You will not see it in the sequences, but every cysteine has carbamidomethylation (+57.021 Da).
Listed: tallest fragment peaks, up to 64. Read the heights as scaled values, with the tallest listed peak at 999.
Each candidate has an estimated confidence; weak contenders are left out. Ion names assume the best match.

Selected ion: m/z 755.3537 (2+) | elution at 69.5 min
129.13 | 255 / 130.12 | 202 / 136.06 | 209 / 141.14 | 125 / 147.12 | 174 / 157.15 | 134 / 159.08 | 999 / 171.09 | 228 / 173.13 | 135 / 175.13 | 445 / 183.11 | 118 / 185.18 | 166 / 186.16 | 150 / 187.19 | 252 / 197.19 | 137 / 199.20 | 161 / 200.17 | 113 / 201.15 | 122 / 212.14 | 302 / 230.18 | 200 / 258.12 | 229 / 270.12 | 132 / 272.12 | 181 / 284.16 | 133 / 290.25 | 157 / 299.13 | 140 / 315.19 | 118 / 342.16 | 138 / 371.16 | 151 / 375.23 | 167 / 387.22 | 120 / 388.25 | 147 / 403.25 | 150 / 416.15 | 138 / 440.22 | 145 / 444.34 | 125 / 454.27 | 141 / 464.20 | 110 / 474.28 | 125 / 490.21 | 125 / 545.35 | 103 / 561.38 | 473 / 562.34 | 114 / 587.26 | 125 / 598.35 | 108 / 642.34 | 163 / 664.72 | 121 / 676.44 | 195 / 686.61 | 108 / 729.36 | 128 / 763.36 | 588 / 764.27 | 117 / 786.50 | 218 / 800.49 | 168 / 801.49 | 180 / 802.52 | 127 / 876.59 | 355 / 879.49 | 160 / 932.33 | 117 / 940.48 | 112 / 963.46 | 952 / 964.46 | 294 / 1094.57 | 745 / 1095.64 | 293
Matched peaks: 175.13 [y(1)], 375.23 [y(3)], 474.28 [y(4)], 561.38 [y(5)], 763.36 [y(7)], 876.59 [y(8)], 963.46 [y(9)], 1094.57 [y(10)], 230.18 [b(3)], 416.15 [b(4)], 157.15 [y(1)-H2O], 141.14 [b(2)-H2O], 212.14 [b(3)-H2O], 729.36 [b(7)-H2O], 388.25 [a(4)], 676.44 [y(6) or y(12)++], 562.34 [y(5) isotope], 764.27 [y(7) isotope], 964.46 [y(9) isotope], 1095.64 [y(10) isotope]
Candidate: GTAWMSLSDSVAER, 99%
Molecular formula: C63H100N18O23S
Precursor error: -0.1 ppm
Share of listed intensity explained: 45%
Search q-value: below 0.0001
Source protein: Aminotransferase class V (MSMEI_0952, I7FXD8)
Protein positions: 200-213
Protein's organism: Mycolicibacterium smegmatis

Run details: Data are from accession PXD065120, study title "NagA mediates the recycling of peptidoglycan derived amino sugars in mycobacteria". Organism: Mycolicibacterium smegmatis. Experimental condition: material: whole cells; medium: Middlebrook 7H9; time: mid-exponential phase (OD600 0.8); genotype: wild type. Proteins were subjected to digestion with trypsin. Spectra were acquired on Orbitrap Fusion. Fragment m/z values are accurate only to about 0.5.